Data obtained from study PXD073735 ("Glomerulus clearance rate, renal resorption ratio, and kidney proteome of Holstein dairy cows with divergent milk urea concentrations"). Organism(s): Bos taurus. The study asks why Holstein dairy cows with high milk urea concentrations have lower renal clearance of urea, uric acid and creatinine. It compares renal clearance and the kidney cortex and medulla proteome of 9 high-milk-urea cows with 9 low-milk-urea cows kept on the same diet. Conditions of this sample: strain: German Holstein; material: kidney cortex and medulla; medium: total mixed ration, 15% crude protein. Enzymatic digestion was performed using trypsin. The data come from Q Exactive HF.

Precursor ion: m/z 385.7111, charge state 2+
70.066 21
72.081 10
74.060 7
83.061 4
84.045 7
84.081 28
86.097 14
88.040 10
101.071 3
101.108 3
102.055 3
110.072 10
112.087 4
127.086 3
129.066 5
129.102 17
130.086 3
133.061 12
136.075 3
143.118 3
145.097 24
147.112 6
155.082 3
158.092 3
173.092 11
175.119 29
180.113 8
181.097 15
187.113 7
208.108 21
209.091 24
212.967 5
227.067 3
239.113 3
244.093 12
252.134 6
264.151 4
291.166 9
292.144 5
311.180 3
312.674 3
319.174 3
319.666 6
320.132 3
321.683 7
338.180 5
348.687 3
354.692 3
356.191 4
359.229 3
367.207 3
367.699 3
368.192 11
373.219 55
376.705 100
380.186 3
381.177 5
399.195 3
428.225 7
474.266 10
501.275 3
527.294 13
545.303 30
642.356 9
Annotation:
y1 +R: 175.12
y3 +PT: 373.22
y4 +T: 474.27
y5 +A: 545.30
y6 +P: 642.36
y6(2+): 321.68
y1-NH3: 158.09
y3-NH3: 356.19
y5-H2O: 527.29
y5-H2O(2+): 264.15
y6-H2O(2+): 312.67
b2-H2O: 208.11
b2-NH3: 209.09
b4-NH3: 381.18
a1: 101.07
precursor-H2O(2+): 376.71
internal AT-CO: 145.10
internal AT-H2O: 155.08
internal AT: 173.09
imm. P: 70.07
imm. T: 74.06
imm. Q-NH3: 84.05
imm. R-NH3: 112.09
Candidate: QPATPTR (prob. 99%)
Modifications: none | Formula: C32H55N11O11 | Theoretical neutral mass: 769.4083 Da | Explained intensity: 60% | Precursor neutral mass: 769.408 Da | Stretches of unproven order: P5-T6